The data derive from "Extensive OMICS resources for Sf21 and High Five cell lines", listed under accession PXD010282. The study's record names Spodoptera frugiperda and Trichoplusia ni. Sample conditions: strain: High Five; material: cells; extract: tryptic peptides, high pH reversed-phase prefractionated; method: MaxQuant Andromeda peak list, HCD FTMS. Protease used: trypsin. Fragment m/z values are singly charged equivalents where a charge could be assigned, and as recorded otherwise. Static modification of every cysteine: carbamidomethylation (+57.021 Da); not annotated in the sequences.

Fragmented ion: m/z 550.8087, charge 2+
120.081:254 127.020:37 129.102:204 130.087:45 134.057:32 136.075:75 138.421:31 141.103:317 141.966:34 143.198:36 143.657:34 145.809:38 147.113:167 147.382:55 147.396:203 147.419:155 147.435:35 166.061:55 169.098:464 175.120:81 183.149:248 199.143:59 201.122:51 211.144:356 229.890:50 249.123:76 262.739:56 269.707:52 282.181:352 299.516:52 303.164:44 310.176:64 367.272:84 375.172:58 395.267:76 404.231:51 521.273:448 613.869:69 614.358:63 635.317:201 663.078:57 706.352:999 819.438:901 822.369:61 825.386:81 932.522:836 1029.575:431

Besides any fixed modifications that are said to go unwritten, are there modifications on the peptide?
No, none to report.

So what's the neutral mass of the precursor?
A neutral mass of 1099.603 Da follows from (m/z − 1.00728) × 2.

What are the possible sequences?
APLIANPNYK, firm

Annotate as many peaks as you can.
706.352 -> y6; 819.438 -> y7; 932.522 -> y8; 169.098 -> b2; 521.273 -> y4; 1029.575 -> y9; 211.144 -> internal-PL; 282.181 -> b3; 141.103 -> a2; 183.149 -> internal-PL-CO; 129.102 -> y1-H2O; 635.317 -> y5; 147.113 -> y1; 367.272 -> a4; 395.267 -> b4; 136.075 -> immonium Y; 310.176 -> y2; 130.087 -> y1-NH3

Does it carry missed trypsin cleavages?
No site was missed.

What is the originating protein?
Calnexin (LOC113508548, A0A7E5X4Y7, Trichoplusia ni), residues 376 to 385.

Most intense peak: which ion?
m/z 706.352 is y6: the last 6 residues (ANPNYK), charge 1+.

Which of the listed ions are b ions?
b2, b3 and b4.